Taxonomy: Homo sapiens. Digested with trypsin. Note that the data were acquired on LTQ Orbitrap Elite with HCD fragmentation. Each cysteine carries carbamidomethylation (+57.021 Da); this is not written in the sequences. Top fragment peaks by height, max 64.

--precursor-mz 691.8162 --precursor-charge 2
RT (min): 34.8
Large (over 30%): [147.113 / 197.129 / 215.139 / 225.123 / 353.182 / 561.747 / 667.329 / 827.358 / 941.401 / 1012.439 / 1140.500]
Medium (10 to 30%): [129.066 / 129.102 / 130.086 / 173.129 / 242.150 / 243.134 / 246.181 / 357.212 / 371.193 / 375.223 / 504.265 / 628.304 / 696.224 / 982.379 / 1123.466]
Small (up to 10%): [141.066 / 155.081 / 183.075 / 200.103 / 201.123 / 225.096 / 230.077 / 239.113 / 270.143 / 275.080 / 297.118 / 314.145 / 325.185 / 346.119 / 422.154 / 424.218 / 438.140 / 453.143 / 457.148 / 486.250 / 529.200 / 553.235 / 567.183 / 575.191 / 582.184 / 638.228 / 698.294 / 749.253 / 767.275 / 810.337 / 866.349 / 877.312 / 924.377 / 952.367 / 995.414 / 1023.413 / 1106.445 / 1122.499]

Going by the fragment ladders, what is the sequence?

Precursor at m/z 691.8162 and 2+, hence neutral mass 1381.618 Da.

y series, reading in from the C-terminus, initial value water plus a proton (19.018):
y1 147.113: +128.095 = K
y2 246.181: +99.068 = V
y3 375.223: +129.042 = E
y4 504.265: +129.042 = E
y5 667.329: +163.064 = Y
y6 827.358: +160.029 = C(+57.02)
y7 941.401: +114.043 = N
y8 1012.439: +71.038 = A
y9 1140.500: +128.061 = Q
Going from the last y ion to the whole peptide (MH+): 242.13 = a gap that may be E + L/I, or K + N (this step gives no order)

b-ion series, N-terminus onward, starting at 1.007 (a proton):
b2 243.134: +242.127 = a gap that may be E + L/I, or K + N (this step gives no order)
b3 371.193: +128.059 = Q

So far the sequence reads <gap 242.127>QANCYEEVK, with masses in place of the unread parts.

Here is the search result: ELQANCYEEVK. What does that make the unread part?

242.127 Da is EL, whose residues add up to 242.127.
Its calculated mass is 1381.618 Da, and the precursor gives 1381.618.

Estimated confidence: 99%
Fragment annotation: y1 at 147.113; y2 at 246.181; y3 at 375.223; y4 at 504.265; y5 at 667.329; y6 at 827.358; y7 at 941.401; y8 at 1012.439; y9 at 1140.500; b2 at 243.134; b3 at 371.193; y1-H2O at 129.102; y1-NH3 at 130.086; y3-H2O at 357.212; y4-H2O at 486.250; y6-NH3 at 810.337; y7-NH3 at 924.377; y8-NH3 at 995.414; y9-NH3 at 1123.466; y9-H2O++ at 561.747; b2-H2O at 225.123; b3-H2O at 353.182; b4-H2O at 424.218; b6-H2O at 698.294; a2 at 215.139; internal-QA at 200.103; internal-LQ at 242.150; internal-NC at 275.080; internal-QAN at 314.145; internal-ANC at 346.119; internal-YEE at 422.154; internal-NCY at 438.140; internal-CYE at 453.143; internal-NCYE at 567.183; internal-CYEE at 582.184